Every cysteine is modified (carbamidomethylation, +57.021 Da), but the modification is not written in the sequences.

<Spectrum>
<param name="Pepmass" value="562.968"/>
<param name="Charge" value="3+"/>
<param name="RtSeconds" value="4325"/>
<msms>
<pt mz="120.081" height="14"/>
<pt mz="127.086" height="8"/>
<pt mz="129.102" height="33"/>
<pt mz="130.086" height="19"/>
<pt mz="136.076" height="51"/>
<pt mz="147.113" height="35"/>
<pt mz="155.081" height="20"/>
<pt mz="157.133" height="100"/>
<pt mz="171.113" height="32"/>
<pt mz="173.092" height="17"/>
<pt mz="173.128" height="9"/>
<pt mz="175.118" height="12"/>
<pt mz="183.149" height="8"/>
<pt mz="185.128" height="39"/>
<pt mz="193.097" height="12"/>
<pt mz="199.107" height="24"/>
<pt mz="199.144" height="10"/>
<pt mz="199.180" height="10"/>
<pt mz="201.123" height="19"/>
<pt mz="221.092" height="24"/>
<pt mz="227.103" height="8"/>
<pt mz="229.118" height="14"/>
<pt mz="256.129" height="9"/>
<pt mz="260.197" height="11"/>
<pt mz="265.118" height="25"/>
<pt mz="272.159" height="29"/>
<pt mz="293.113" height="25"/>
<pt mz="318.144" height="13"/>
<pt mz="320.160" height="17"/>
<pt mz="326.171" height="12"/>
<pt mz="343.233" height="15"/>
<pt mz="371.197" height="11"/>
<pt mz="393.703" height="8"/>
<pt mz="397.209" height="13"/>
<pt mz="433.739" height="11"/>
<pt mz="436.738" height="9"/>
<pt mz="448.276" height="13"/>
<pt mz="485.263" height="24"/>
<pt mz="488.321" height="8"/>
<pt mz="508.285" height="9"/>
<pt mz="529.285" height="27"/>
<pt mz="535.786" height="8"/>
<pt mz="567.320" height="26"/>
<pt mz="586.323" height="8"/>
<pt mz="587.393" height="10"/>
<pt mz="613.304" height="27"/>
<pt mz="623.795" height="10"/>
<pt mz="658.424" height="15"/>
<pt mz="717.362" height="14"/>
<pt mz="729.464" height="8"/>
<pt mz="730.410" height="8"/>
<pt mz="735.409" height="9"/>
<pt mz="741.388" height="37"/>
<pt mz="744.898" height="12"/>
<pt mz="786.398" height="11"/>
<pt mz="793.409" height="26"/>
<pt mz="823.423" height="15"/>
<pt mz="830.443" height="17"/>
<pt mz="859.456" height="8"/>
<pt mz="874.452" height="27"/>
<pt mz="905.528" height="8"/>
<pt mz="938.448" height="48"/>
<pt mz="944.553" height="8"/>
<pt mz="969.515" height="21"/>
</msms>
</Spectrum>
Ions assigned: y1 +K at 147.113; y2 +L at 260.197; y6 at 735.409; y7++ +H at 436.738; y8 +P at 969.515; y8++ at 485.263; y9++ +T at 535.786; y13++ at 744.898; y14+++ +P at 529.285; b2 +TP at 199.107; b3 +G at 256.129; y1-H2O at 129.102; y1-NH3 at 130.086; a2 at 171.113; int. PGY at 318.144; int. GYV at 320.160; imm(Y) at 136.076
Proposed peptide: TPGYVVTPHTM(ox)NLLK (almost certain)
Modifications: oxidation on M11
Molecular formula: C76H123N19O22S
Monoisotopic mass: 1685.8811 Da
Intensity explained: 30%
Species: Homo sapiens
Precursor neutral mass: 1685.882 Da

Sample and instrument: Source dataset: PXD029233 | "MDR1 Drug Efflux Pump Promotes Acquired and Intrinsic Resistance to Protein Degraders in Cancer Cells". The biological source of the sample is Homo sapiens. Sample details: strain: SUM159; material: cancer cells; resistance: MZ1-resistant; extract: total proteome. Cleaved with trypsin. Precursors were fragmented using HCD.